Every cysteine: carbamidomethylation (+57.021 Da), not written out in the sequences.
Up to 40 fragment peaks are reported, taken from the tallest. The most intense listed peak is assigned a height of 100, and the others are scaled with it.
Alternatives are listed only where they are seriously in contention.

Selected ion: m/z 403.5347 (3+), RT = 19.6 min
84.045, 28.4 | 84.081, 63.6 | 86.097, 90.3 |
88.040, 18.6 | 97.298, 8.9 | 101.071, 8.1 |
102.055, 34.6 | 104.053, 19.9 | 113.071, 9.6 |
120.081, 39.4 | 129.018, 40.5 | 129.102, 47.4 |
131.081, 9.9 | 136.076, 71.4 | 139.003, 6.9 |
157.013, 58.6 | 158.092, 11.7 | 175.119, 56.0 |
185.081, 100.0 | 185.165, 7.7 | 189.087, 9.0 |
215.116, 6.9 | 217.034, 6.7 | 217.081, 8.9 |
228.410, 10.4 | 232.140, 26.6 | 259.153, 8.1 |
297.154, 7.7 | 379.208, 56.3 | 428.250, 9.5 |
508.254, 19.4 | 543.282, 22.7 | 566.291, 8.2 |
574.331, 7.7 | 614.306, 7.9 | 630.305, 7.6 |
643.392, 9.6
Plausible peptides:
#1 KGEIDASEFGR (confidence 99%)
Bonds covered: 6 of 10
Assigned peaks: 84.045 E-H2O immonium, 84.081 K-NH3 immonium, 86.097 L/I immonium, 88.040 D immonium, 102.055 E immonium, 120.081 F immonium, 158.092 y1-NH3, 175.119 y1, 215.116 y2-NH3, 232.140 y2, 297.154 b3-H2O, 379.208 y3, 428.250 b4, 508.254 y4, 543.282 b5

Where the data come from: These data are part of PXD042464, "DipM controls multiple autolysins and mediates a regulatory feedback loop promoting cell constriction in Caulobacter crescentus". The sample is from Caulobacter vibrioides. The sample: strain: NA1000 derivative; material: cells; extract: anti-FLAG co-immunoprecipitation after formaldehyde crosslinking. Digestion of the proteins employed trypsin. Tandem mass spectra were obtained on Q Exactive Plus by means of HCD fragmentation.